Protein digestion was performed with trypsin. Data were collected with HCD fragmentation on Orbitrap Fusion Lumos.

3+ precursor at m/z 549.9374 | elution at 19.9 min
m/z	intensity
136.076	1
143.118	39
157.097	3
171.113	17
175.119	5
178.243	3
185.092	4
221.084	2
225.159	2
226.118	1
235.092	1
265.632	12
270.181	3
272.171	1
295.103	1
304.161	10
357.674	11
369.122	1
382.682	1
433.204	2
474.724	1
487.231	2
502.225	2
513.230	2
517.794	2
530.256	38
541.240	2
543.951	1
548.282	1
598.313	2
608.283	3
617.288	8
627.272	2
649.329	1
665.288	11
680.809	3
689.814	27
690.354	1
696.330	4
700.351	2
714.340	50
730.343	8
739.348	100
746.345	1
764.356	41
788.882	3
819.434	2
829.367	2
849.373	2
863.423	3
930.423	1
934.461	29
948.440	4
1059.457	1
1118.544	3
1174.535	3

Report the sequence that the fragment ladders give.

The precursor sits at m/z 549.9374 with charge 3+, so the neutral mass is 1646.790 Da.

The y ions, taken from the C-terminus, build up from water plus a proton (19.018):
y1 175.119: +156.101 = R
y2 304.161: +129.042 = E
y3 433.204: +129.043 = E
y4 530.256: +97.052 = P
y5 617.288: +87.032 = S
y6 714.340: +97.052 = P
y7 829.367: +115.027 = D
y8 930.423: +101.056 = T
y9 1059.457: +129.034 = E
What is left from the last y ion to MH+: 588.34 = a gap, left open

b fragments, read from the N-terminus, starting with one proton (1.007):
b2 171.113: +170.106 = a gap that fits A + V, or G + L/I (order open)
b3 270.181: +99.068 = V
b(n) 819.434: +549.253 = a gap, left open
b(n) 934.461: +115.027 = D
b(n) 1118.544: +184.083 = a gap that fits P + S (order open)

The complement of y 1059.457 lies 319.17 from b 270.181: a gap that fits R + Y (order open)

These steps get as far as [170.106]V[319.17]ETDPSPEER, leaving the gaps open.

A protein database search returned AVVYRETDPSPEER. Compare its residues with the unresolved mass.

170.106 = AV (calculated 170.106)
319.17 = YR (calculated 319.164)
The peptide's calculated mass is 1646.790 Da.

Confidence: 0.99
Peak labels: 136.076 = imm(Y); 143.118 = a2; 157.097 = internal-PS-28; 171.113 = b2; 175.119 = y1; 185.092 = internal-PS; 265.632 = y4^2; 270.181 = b3; 304.161 = y2; 357.674 = y6^2; 433.204 = y3; 502.225 = internal-RETD; 513.230 = y4-17; 530.256 = y4; 548.282 = internal-VYRE; 608.283 = y10^2; 617.288 = y5; 680.809 = y11-18^2; 689.814 = y11^2; 696.330 = y6-18; 714.340 = y6; 730.343 = y12-18^2; 739.348 = y12^2; 788.882 = y13^2; 819.434 = b7; 829.367 = y7; 930.423 = y8; 934.461 = b8; 1059.457 = y9; 1118.544 = b10